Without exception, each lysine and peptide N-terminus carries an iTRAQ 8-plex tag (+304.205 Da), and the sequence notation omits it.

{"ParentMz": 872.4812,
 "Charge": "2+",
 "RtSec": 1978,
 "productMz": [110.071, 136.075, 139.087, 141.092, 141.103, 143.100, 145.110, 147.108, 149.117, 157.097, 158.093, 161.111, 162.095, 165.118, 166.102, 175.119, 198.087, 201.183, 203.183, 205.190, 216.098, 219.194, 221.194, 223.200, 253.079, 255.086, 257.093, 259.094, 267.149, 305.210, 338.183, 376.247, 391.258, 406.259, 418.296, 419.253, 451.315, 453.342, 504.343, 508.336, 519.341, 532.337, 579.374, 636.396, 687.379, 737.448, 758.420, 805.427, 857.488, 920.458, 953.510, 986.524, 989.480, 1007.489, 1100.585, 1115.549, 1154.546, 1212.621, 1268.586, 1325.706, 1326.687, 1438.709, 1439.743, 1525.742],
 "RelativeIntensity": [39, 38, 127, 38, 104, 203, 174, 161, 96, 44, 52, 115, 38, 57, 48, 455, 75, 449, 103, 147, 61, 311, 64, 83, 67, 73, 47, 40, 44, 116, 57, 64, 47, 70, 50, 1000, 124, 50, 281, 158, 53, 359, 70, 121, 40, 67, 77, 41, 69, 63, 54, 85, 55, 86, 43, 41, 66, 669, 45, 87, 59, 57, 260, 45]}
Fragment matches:
  175.119 y1
  687.379 y7
  857.488 y9
  986.524 y10
  1115.549 y11
  1212.621 y12
  1325.706 y13
  419.253 b1
  532.337 b2
  758.420 b4
  158.093 y1-NH3
  391.258 a1
  504.343 a2
  259.094 internal-EE
  305.210 intact tag
Proposed sequence: NIPEEVAAAALADR
Posterior probability: 0.99
Modifications: only the fixed ones
Theoretical neutral mass: 1742.9470 Da
Error: +0.5 ppm
Share of listed intensity explained: 43%
Cleavages seen: 7 of 13
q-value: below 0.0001
Protein match: Microtubule-associated protein 1Aa (A0A3Q1ES06)
Observed mass: 1742.948 Da
Order not shown by the fragments: V6-A7, A8-D13

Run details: Organism: Acanthochromis polyacanthus. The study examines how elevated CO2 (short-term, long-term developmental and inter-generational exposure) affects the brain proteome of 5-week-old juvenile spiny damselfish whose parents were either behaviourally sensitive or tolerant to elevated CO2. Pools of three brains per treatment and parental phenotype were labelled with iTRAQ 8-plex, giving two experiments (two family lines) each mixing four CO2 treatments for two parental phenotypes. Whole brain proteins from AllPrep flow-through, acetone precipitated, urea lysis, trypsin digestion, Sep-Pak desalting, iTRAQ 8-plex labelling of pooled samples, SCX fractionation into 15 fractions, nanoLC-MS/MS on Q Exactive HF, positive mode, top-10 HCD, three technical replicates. Experimental condition: material: whole brain; time: juvenile, 5 weeks old; extract: protein, tryptic peptides, SCX fractionated; mixed channels: control and elevated CO2 (short-term, long-term, inter-generational) for sensitive and tolerant parental phenotypes. Proteins were subjected to digestion with trypsin. The measurements were made on Q Exactive HF.